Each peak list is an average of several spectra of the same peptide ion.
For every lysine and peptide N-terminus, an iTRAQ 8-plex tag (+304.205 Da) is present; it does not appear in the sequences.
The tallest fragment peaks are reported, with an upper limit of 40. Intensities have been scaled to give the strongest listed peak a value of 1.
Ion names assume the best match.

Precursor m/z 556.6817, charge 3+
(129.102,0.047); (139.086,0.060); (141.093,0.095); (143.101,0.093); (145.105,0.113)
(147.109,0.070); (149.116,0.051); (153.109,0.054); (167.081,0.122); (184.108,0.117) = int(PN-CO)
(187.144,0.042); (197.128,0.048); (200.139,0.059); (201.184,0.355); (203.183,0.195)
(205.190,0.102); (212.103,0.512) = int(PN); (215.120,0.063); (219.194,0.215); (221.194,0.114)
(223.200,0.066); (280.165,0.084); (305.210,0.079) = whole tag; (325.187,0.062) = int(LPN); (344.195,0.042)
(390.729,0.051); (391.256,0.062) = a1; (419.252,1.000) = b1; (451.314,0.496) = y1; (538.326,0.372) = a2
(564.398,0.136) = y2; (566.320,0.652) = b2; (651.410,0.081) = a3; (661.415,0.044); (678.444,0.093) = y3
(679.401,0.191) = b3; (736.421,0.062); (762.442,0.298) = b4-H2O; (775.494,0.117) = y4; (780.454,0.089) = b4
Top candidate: NFLTLPNIK (prob. 99%)
Intensity explained: 66%
Cleavages seen: 8 of 8
Protein: Ribulose bisphosphate carboxylase/oxygenase activase, chloroplastic (RCA, P10896)
Position in protein: 148-156
Organism: Arabidopsis thaliana

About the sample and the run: Taxon: Arabidopsis thaliana. These are HCD spectra.